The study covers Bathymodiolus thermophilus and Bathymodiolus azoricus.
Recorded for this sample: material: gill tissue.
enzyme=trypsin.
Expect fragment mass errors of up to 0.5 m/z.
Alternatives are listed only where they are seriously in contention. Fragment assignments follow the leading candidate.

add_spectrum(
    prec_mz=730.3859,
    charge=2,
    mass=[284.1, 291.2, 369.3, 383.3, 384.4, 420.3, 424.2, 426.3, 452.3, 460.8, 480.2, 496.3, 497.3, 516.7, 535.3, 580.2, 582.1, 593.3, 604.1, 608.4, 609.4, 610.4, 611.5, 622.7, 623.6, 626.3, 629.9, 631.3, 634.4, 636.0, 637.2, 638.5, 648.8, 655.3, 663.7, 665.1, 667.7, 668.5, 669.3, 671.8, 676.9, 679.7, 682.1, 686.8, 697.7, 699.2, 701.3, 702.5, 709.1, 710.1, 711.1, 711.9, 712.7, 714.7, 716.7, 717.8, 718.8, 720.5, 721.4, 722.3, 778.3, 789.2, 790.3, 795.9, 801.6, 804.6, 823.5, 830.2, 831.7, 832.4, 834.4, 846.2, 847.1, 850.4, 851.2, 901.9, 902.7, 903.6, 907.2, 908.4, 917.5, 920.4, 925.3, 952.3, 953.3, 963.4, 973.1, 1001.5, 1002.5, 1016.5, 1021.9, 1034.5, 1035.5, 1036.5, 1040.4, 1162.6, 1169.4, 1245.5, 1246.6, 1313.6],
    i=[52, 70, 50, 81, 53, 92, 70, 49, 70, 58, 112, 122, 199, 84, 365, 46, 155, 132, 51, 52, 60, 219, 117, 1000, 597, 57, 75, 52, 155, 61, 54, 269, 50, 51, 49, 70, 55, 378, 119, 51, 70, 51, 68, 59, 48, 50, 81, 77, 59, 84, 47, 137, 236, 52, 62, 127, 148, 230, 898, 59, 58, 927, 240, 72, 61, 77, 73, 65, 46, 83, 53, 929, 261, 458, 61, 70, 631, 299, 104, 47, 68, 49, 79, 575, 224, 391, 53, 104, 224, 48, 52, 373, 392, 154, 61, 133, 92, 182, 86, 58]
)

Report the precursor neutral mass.
In daltons, 1458.757, from (m/z − 1.00728) × 2.

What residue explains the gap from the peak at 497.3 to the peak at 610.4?
The gap amounts to 113.1; the matching residue is leucine or isoleucine (L/I) at residue mass 113.1.

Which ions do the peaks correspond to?
291.2 [y3 +GSK] | 420.3 [y4 +E] | 535.3 [y5 +D] | 634.4 [y6 +V] | 850.4 [y8 +ES] | 963.4 [y9 +L] | 1034.5 [y10 +A] | 1162.6 [y11 +Q] | 638.5 [y12++ +L] | 426.3 [b4] | 497.3 [b5 +A] | 610.4 [b6 +L] | 1313.6 [b13] | 832.4 [y8-H2O] | 1016.5 [y10-H2O] | 480.2 [b5-NH3] | 593.3 [b6-NH3] | 611.5 [b6 iso1] | 851.2 [y8 iso1]

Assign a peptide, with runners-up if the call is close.
IALQALESVDEGSK - 0.99

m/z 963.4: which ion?
m/z 963.4 represents y9, namely the last 9 residues (LESVDEGSK), charge 1+.

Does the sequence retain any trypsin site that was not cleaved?
It has none.